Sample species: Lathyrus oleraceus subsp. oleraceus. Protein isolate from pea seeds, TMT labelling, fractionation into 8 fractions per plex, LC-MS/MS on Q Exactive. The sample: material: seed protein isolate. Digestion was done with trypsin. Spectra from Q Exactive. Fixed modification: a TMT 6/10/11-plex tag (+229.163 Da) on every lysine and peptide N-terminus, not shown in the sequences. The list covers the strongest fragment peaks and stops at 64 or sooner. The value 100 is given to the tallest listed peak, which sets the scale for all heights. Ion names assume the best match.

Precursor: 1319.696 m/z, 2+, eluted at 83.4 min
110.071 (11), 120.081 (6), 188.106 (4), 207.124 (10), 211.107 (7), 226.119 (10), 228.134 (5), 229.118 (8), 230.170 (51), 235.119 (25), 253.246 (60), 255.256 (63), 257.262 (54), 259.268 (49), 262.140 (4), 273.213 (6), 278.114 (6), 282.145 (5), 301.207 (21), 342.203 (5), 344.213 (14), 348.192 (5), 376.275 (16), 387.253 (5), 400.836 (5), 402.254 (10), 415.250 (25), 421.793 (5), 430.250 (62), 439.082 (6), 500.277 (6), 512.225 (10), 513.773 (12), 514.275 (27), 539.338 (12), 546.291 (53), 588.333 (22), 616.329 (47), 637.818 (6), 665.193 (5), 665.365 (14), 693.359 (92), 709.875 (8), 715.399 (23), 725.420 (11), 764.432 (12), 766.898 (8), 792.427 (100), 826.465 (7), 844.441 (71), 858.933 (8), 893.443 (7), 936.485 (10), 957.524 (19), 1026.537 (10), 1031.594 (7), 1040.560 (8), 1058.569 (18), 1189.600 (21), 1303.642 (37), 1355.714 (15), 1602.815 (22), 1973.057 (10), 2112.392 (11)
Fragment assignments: 120.08: F immonium, 226.12: internal PGA, 230.17: intact tag, 273.21: a1, 282.15: internal PPS, 301.21: b1, 342.20: internal VEL, 376.28: y1, 402.25: a2, 430.25: b2, 539.34: y2, 588.33: a3, 616.33: b3, 715.40: b4, 725.42: y3, 826.47: y4, 844.44: b5, 957.52: b6, 1040.56: b7-H2O, 1058.57: b7, 1355.71: y9
Peptide matches:
* AEWVELTPGAPPSTFTWYK: 0.99
Mods: only the fixed ones | Chemical formula: C121[13C]8H186N24[15N]2O33 | Calculated monoisotopic mass: 2637.3885 Da | Share of listed intensity explained: 34% | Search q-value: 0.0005 | From protein: Beta-galactosidase (KIW84_071897, A0A9D4VLY0) | Protein positions: 643-661 | Specificity: one end was not made by the enzyme